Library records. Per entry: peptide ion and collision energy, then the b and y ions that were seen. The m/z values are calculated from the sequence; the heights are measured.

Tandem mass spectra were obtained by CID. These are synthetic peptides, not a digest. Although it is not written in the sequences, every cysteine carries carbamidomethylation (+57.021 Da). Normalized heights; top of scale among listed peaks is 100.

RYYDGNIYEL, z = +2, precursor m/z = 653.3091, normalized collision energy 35
261.145 10 y2
320.172 1 b2
328.145 39 b5(2+)
385.167 53 b6(2+)
424.208 22 y3
441.709 6 b7(2+)
483.235 2 b3
523.241 32 b8(2+)
537.292 5 y4
587.762 100 b9(2+)
598.262 2 b4
708.356 1 y6
769.326 9 b6
823.383 1 y7
882.410 70 b7
1045.474 41 b8
1174.516 11 b9

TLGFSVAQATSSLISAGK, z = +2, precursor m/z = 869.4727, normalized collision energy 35
272.160 4 b3
275.171 5 y3
362.203 48 y4
419.229 4 b4
432.245 1 y9(2+)
475.287 22 y5
506.261 4 b5
567.312 3 y12(2+)
588.372 24 y6
605.329 18 b6
616.846 3 y13(2+)
660.362 2 y14(2+)
675.404 35 y7
676.366 15 b7
762.407 58 y16(2+)
762.436 58 y8
804.425 22 b8
818.949 6 y17(2+)
863.483 19 y9
934.520 69 y10
976.510 15 b10
1062.579 63 y11
1063.542 35 b11
1133.616 100 y12
1150.574 4 b12
1232.684 20 y13
1263.658 5 b13
1319.717 32 y14
1376.742 21 b14
1463.774 6 b15
1466.785 3 y15
1523.806 5 y16
1534.811 11 b16
1591.833 1 b17

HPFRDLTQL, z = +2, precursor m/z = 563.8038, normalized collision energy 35
235.119 30 b2
260.160 2 y2
327.161 1 b5(2+)
361.208 2 y3
382.187 1 b3
383.703 1 b6(2+)
434.227 6 b7(2+)
474.292 4 y4
495.274 100 y8(2+)
498.257 69 b8(2+)
538.288 1 b4
589.319 1 y5
653.315 7 b5
745.420 6 y6
766.399 4 b6
867.447 5 b7
892.489 38 y7
989.541 47 y8
995.506 3 b8

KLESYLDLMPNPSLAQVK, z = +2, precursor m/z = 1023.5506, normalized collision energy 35
371.229 1 b3
374.240 1 y3
445.277 3 y4
458.261 1 b4
477.274 1 y9(2+)
547.284 1 b9(2+)
558.361 1 y5
599.337 1 y11(2+)
621.324 4 b5
645.393 1 y6
652.831 1 b11(2+)
656.850 1 y12(2+)
701.358 1 b12(2+)
713.392 1 y13(2+)
734.408 9 b6
742.446 13 y7
744.874 1 b13(2+)
794.924 1 y14(2+)
801.416 1 b14(2+)
838.440 1 y15(2+)
849.435 20 b7
856.489 3 y8
902.961 1 y16(2+)
950.498 5 b17(2+)
953.541 100 y9
959.503 4 y17(2+)
962.519 25 b8
1084.582 35 y10
1093.560 63 b9
1190.613 2 b10
1197.666 26 y11
1304.656 11 b11
1312.693 24 y12
1401.708 1 b12
1425.777 12 y13
1488.740 2 b13
1588.840 3 y14
1601.824 5 b14
1672.861 4 b15
1675.872 5 y15
1800.920 2 b16
1804.915 2 y16
1899.988 1 b17
1917.999 1 y17

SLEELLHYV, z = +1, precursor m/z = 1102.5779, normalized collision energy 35
418.208 17 y3
459.209 1 b4
531.293 5 y4
572.293 5 b5
644.377 1 y5
685.377 8 b6
773.419 3 y6
822.436 57 b7
902.462 3 y7
985.499 100 b8
1015.546 1 y8

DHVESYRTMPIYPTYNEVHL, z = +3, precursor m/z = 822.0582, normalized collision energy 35
241.106 1 b4(2+)
253.093 13 b2
269.161 7 y2
306.161 2 y5(2+)
352.162 13 b3
366.153 1 b6(2+)
368.229 3 y3
438.217 2 y7(2+)
444.204 4 b7(2+)
481.204 4 b4
486.743 40 y8(2+)
494.728 13 b8(2+)
497.272 3 y4
560.248 26 b9(2+)
568.236 31 b5
568.275 31 y9(2+)
608.774 17 b10(2+)
611.315 5 y5
624.817 1 y10(2+)
665.316 73 b11(2+)
673.343 35 y11(2+)
731.299 9 b6
738.863 6 y12(2+)
746.848 99 b12(2+)
774.378 10 y6
789.387 22 y13(2+)
795.375 18 b13(2+)
867.438 17 y14(2+)
875.426 15 y7
887.401 7 b7
927.430 3 b15(2+)
948.969 10 y15(2+)
972.479 100 y8
984.451 5 b16(2+)
988.448 7 b8
992.485 18 y16(2+)
1048.973 24 b17(2+)
1057.007 70 y17(2+)
1098.507 33 b18(2+)
1106.541 62 y18(2+)
1119.489 48 b9
1135.542 28 y9
1167.036 2 b19(2+)
1216.542 1 b10
1248.626 4 y10
1329.626 14 b11
1345.679 19 y11
1476.719 2 y12
1492.689 13 b12
1577.767 1 y13

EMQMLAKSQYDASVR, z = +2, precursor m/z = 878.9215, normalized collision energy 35
261.090 1 b2
274.187 1 y2
361.219 4 y3
389.149 9 b3
432.257 37 y4
460.222 1 b8(2+)
463.222 1 y8(2+)
520.189 6 b4
524.252 1 b9(2+)
527.270 1 y9(2+)
547.283 7 y5
562.788 2 y10(2+)
619.330 3 y11(2+)
633.273 9 b5
663.297 1 b11(2+)
684.851 11 y12(2+)
698.815 1 b12(2+)
704.311 16 b6
710.347 13 y6
742.331 1 b13(2+)
748.880 10 y13(2+)
791.866 1 b14(2+)
814.400 20 y14(2+)
832.406 2 b7
838.405 20 y7
919.438 6 b8
925.437 100 y8
1047.496 4 b9
1053.532 56 y9
1124.569 64 y10
1210.559 2 b10
1237.654 24 y11
1325.586 25 b11
1368.694 8 y12
1396.624 1 b12
1483.656 1 b13
1496.753 1 y13
1582.724 2 b14

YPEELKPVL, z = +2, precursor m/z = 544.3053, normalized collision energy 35
231.170 2 y2
261.123 7 b2
285.205 1 y5(2+)
328.223 12 y3
390.166 4 b3
414.247 1 y7(2+)
429.224 4 b7(2+)
456.318 13 y4
462.774 100 y8(2+)
478.758 32 b8(2+)
519.209 7 b4
569.402 10 y5
632.293 8 b5
698.445 9 y6
760.388 11 b6
827.487 22 y7
857.440 1 b7
924.540 6 y8
956.509 6 b8

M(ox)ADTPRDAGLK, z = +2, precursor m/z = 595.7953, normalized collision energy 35
219.080 9 b2
252.145 1 y5(2+)
260.197 4 y2
317.218 4 y3
330.195 1 y6(2+)
334.107 12 b3
378.722 1 y7(2+)
388.255 99 y4
402.171 1 b7(2+)
429.246 48 y8(2+)
435.154 6 b4
437.690 1 b8(2+)
466.201 5 b9(2+)
486.759 10 y9(2+)
503.282 3 y5
522.278 5 y10(2+)
522.743 5 b10(2+)
532.207 3 b5
659.383 1 y6
688.308 2 b6
756.436 23 y7
803.335 100 b7
857.484 35 y8
874.372 4 b8
931.394 11 b9
972.511 11 y9
1043.548 3 y10
1044.478 36 b10

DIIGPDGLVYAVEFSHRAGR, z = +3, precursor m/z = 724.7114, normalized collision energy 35
229.118 4 b2
230.143 1 y4(2+)
232.140 1 y2
303.178 1 y3
342.188 4 y6(2+)
342.202 4 b3
399.224 3 b4
415.723 1 y7(2+)
480.244 1 y8(2+)
496.277 1 b5
529.778 1 y9(2+)
565.297 1 y10(2+)
611.304 5 b6
646.828 1 y11(2+)
668.325 1 b7
683.370 1 y6
696.363 1 y12(2+)
752.905 1 y13(2+)
781.409 3 b8
781.415 3 y14(2+)
830.438 1 y7
838.929 1 y15(2+)
857.428 1 b16(2+)
880.477 1 b9
887.455 40 y16(2+)
915.966 100 y17(2+)
935.478 1 b17(2+)
972.508 54 y18(2+)
1029.050 1 y19(2+)
1043.541 1 b10
1058.549 1 y9
1114.578 1 b11
1213.646 1 b12
1489.757 1 b14

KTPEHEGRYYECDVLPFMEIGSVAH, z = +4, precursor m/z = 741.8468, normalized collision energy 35
227.114 2 y2
230.150 1 b2
241.454 1 b6(3+)
260.461 1 b7(3+)
292.164 1 y6(2+)
297.156 1 b5(2+)
312.495 1 b8(3+)
326.182 3 y3
327.203 1 b3
356.685 2 y7(2+)
366.849 1 b9(3+)
390.188 1 b7(2+)
413.214 11 y4
421.204 1 b10(3+)
422.205 3 y8(2+)
456.245 1 b4
464.218 1 b11(3+)
468.238 1 b8(2+)
470.236 46 y5
517.561 2 b12(3+)
544.266 55 y10(2+)
549.770 1 b9(2+)
555.904 4 b13(3+)
583.320 18 y6
588.926 13 b14(3+)
593.304 2 b5
600.808 5 y11(2+)
626.621 27 b15(3+)
631.302 1 b10(2+)
650.342 2 y12(2+)
658.972 18 b16(3+)
707.855 9 y13(2+)
707.995 9 b17(3+)
712.362 17 y7
722.347 3 b6
729.340 3 y18(3+)
748.347 1 y19(3+)
779.368 2 b7
787.871 1 y14(2+)
791.361 2 y20(3+)
794.689 85 b19(3+)
832.384 67 b20(3+)
833.352 81 b13(2+)
837.047 1 y21(3+)
843.403 7 y8
851.391 45 b21(3+)
852.392 39 y15(2+)
880.062 1 y22(3+)
882.886 23 b14(2+)
912.412 1 y23(3+)
933.924 2 y16(2+)
935.469 2 b8
939.428 100 b15(2+)
990.471 5 y9
1015.455 1 y17(2+)
1061.489 24 b17(2+)
1087.524 18 y10
1093.506 1 y18(2+)
1098.533 1 b9
1127.009 3 b18(2+)
1186.538 1 y20(2+)
1191.530 33 b19(2+)
1200.608 1 y11
1248.072 1 b20(2+)
1276.583 1 b21(2+)
1299.677 1 y12
1319.589 1 y22(2+)
1368.115 1 y23(2+)
1390.639 1 b11
1405.152 1 b24(2+)
1414.703 1 y13
1418.639 1 y24(2+)

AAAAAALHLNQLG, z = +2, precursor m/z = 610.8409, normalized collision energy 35
189.123 3 y2
214.119 1 b3
285.156 2 b4
317.182 3 y3
339.190 1 b8(2+)
341.188 1 y6(2+)
356.193 3 b5
427.230 4 b6
431.225 2 y4
433.248 1 y8(2+)
452.754 3 b10(2+)
504.285 1 y10(2+)
516.783 100 b11(2+)
540.314 6 b7
544.309 2 y5
573.325 89 b12(2+)
575.322 1 y12(2+)
677.373 4 b8
681.368 4 y6
790.457 6 b9
794.452 3 y7
865.489 4 y8
904.500 13 b10
936.526 2 y9
1007.563 1 y10
1032.558 30 b11
1078.600 1 y11